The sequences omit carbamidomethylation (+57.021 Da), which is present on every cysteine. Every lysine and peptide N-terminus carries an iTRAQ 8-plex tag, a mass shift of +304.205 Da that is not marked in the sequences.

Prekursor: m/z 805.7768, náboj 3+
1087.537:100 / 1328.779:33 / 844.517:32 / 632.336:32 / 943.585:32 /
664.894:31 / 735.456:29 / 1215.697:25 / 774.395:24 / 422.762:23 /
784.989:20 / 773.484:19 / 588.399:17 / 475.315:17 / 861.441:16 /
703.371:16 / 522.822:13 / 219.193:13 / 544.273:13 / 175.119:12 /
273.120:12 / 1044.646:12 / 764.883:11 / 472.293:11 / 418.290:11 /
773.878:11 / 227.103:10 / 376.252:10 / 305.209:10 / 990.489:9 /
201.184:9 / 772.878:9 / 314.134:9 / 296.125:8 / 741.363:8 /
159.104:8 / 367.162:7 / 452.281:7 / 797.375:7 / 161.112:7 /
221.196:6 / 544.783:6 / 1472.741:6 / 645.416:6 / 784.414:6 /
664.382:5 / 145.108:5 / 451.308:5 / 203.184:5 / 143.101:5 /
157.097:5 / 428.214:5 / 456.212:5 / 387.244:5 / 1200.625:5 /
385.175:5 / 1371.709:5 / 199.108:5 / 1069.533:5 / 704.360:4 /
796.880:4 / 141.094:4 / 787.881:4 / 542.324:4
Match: AVLGQAVTGNLPESAAPATTSR, probability 0.99
Mass error: +0.6 ppm
Explained intensity: 60%
Protein: PPM-type phosphatase domain-containing protein (PTTT1_LOCUS14062, A0A8J9TI54)
Protein's organism: Phaeodactylum tricornutum
Order not shown by the fragments: G9-N10, P17-S21
Fragment matches:
175.119 y1 +R
632.336 y6
703.371 y7 +A
774.395 y8 +A
861.441 y9 +S
990.489 y10 +E
1087.537 y11 +P
544.273 y11²⁺
1200.625 y12 +L
1371.709 y14 +GN
1472.741 y15 +T
376.252 b1 +A
475.315 b2 +V
588.399 b3 +L
645.416 b4 +G
773.484 b5 +Q
844.517 b6 +A
943.585 b7 +V
1044.646 b8 +T
1215.697 b10 +GN
1328.779 b11 +L
1069.533 y11-H2O
199.108 PE-CO internal
227.103 PE internal
273.120 TGN internal
296.125 PES-H2O internal
314.134 PES internal
456.212 PESAA internal

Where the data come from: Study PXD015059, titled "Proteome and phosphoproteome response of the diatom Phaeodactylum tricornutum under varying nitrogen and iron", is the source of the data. Material from Phaeodactylum tricornutum was analysed. Experimental condition: material: cells. The proteins were cleaved with trypsin. Instrument of acquisition: LTQ Orbitrap Velos.